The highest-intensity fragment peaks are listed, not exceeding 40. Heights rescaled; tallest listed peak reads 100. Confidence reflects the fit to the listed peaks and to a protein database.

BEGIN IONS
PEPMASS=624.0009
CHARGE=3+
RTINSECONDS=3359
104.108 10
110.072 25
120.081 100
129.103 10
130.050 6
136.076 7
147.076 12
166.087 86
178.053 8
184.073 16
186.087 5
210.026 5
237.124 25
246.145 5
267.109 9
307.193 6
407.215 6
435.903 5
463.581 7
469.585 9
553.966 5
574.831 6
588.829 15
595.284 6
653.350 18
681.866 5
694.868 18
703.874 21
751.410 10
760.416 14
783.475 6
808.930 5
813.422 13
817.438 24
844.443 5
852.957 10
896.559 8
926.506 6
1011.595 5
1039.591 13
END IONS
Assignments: 166.087 y1; 237.124 y2; 813.422 b7; 407.215 b7²⁺; 926.506 b8; 1039.591 b9; 588.829 b10²⁺; 653.350 b11²⁺; 703.874 b12²⁺; 760.416 b13²⁺; 817.438 b14²⁺; 852.957 b15²⁺; 694.868 b12-H2O²⁺; 751.410 b13-H2O²⁺; 808.930 b14-NH3²⁺; 844.443 b15-NH3²⁺; 1011.595 a9; 186.087 internal NA; 267.109 internal HE; 110.072 H immonium; 120.081 F immonium
Call: KRENLGDLIHETLNAF, firm
Elemental formula: C82H132N24O26
Explained intensity: 75%
Backbone bonds with an ion: 9 of 15
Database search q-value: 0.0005
Protein match: Parkin coregulated gene protein (A0A1I8HRC5)
Neutral mass: 1868.981 Da
Stretches of unproven order: K1-D7

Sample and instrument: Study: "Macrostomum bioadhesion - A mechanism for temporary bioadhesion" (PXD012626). The specimen is from Macrostomum lignano. The sample: strain: DV1; material: tail tissue; extract: deglycosylated. Proteins were cut into peptides with Lys-N. Instrument: Q Exactive, HCD.